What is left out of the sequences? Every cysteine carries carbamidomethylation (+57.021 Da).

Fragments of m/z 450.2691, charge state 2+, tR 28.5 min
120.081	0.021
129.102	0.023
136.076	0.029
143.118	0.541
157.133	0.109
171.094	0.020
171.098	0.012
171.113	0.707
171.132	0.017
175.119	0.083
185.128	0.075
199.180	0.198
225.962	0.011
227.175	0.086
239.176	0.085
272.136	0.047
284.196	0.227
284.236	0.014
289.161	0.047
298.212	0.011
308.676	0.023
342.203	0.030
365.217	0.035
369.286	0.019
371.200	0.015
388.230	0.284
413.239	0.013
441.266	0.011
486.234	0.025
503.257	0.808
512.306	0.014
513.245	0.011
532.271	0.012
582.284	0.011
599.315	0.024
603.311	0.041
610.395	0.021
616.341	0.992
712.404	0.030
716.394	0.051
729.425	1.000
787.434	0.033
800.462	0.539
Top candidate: VALLDVNR 99%
Modified residues: none | Monoisotopic mass: 898.5236 Da | Precursor error: +0.0 ppm | Explained intensity: 93% | Protein match: 15-hydroxyprostaglandin dehydrogenase [NAD(+)] (zgc:56585, A0A2U9B7U9) | Protein positions: 32-39 | Species: Scophthalmus maximus
Assigned peaks: {"y1": 175.119, "y2": 289.161, "y3": 388.230, "y4": 503.257, "y5": 616.341, "y5^2": 308.676, "y6": 729.425, "y6^2": 365.217, "y7": 800.462, "b2": 171.113, "b3": 284.196, "b5": 512.306, "y2-NH3": 272.136, "y3-NH3": 371.200, "y4-NH3": 486.234, "y5-NH3": 599.315, "y6-NH3": 712.404, "a2": 143.118, "parent-H2O^2": 441.266, "int AL-CO": 157.133, "int AL": 185.128, "int LL-CO": 199.180, "int LL": 227.175, "int ALL": 298.212, "int LLD": 342.203, "int ALLD": 413.239}

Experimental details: Sample species: Scophthalmus maximus. Experimental condition: material: liver lipid droplets; time: 48 hours post-injection; treatment: PBS injection (control). The protease here was trypsin. Fragment spectra were generated by HCD and measured on Q Exactive HF.